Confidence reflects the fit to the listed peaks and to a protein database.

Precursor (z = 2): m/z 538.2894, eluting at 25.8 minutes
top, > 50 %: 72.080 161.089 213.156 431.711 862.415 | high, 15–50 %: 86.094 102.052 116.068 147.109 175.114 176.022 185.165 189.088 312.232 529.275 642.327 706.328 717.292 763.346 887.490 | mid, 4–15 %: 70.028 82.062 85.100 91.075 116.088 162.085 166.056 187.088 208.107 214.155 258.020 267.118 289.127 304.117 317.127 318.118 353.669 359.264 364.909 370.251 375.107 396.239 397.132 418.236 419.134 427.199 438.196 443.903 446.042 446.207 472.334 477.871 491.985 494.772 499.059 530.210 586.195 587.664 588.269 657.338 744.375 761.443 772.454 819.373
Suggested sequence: STDDGQIIVK
Certainty: 0.65
Next best: LVVGC[+57.0215]QSGVR with an M+1 precursor 0.10
More than one peptide fits the precursor and some of the fragments.
What each peak is for the first candidate: Imm-V 72.080, Imm-L/I 86.094, a2 161.089, b2 189.088, b3 304.117, y3 359.264, b4 419.134, y9 2+ 494.772, p-H2O 2+ 529.275, b7 717.292, y7 772.454, y8 887.490

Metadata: The sample derives from Morus alba. Peptides were produced with trypsin as the protease. Measured on 6550 iFunnel Q-TOF LC/MS (CID).